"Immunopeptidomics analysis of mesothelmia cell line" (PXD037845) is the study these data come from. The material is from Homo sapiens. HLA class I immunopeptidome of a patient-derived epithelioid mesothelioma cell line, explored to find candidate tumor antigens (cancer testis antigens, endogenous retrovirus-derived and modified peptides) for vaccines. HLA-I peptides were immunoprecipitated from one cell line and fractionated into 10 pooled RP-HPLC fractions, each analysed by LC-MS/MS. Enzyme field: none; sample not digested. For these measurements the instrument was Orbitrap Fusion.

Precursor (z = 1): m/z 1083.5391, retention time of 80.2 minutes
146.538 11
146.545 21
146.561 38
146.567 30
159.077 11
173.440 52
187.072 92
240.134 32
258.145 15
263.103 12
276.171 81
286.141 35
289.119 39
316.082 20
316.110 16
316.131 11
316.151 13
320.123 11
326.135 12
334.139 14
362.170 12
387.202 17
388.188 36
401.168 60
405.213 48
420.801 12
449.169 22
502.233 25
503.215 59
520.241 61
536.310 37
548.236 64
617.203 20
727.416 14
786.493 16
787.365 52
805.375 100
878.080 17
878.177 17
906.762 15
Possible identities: {"GEVDFKEFI": 0.99}
Precursor mass error: +3.1 ppm
Explained intensity: 48%
Bonds covered: 5 of 8
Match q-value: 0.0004
Observed mass: 1082.532 Da
Assignments: 805.375 [b7], 187.072 [b2], 548.236 [b5], 520.241 [a5], 401.168 [b4], 787.365 [b7-H2O], 405.213 [int FKE], 536.310 [y4], 286.141 [b3], 387.202 [int FKE-H2O], 258.145 [a3], 362.170 [int VDF], 159.077 [a2]